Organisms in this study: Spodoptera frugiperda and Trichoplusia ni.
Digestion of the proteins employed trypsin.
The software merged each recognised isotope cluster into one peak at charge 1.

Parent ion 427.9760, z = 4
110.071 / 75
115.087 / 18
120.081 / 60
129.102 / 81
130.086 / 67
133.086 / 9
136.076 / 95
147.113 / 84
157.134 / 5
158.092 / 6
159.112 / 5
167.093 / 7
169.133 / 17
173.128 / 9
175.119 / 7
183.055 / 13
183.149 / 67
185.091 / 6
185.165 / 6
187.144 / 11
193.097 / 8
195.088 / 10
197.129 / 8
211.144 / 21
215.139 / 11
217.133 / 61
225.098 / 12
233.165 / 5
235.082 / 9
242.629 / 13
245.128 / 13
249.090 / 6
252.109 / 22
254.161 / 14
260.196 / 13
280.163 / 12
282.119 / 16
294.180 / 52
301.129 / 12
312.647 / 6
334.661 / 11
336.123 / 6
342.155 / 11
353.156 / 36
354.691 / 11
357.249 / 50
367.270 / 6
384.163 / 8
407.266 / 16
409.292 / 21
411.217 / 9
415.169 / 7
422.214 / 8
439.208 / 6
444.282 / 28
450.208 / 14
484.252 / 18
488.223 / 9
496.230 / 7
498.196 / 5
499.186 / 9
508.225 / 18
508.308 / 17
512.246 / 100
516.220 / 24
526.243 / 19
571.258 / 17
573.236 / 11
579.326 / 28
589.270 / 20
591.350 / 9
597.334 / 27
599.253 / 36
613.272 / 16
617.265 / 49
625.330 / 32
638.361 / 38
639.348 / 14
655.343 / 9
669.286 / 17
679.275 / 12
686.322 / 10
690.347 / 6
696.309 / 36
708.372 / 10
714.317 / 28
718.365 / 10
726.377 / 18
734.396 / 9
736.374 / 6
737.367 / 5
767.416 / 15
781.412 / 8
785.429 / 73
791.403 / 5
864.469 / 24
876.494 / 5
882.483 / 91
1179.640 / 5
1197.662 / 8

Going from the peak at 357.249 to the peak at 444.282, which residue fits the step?
With a residue mass of 87.032, serine (S) matches the gap of 87.033.

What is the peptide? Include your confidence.
TNHYTPLPFGHSPLK, probability 99%

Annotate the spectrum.
- y1, 147.113
- y2, 260.196
- y3, 357.249
- y4, 444.282
- y6, 638.361
- y7, 785.429
- y8, 882.483
- y11++, 597.334
- b3, 353.156
- b4, 516.220
- b5, 617.265
- b6, 714.317
- y1-H2O, 129.102
- y1-NH3, 130.086
- y7-H2O, 767.416
- y8-H2O, 864.469
- b5-H2O, 599.253
- b6-H2O, 696.309
- a4, 488.223
- a5, 589.270
- a6, 686.322
- int. GH-CO, 167.093
- int. PL-CO, 183.149
- int. SP, 185.091
- int. GH, 195.088
- int. PL, 211.144
- int. PF-CO, 217.133
- int. HS, 225.098
- int. PF, 245.128
- int. NH, 252.109
- int. GHS, 282.119
- int. HY, 301.129
- int. FGH, 342.155
- int. NHY, 415.169
- int. PFGH, 439.208
- int. PFGHS, 526.243
- imm(H), 110.071
- imm(F), 120.081
- imm(Y), 136.076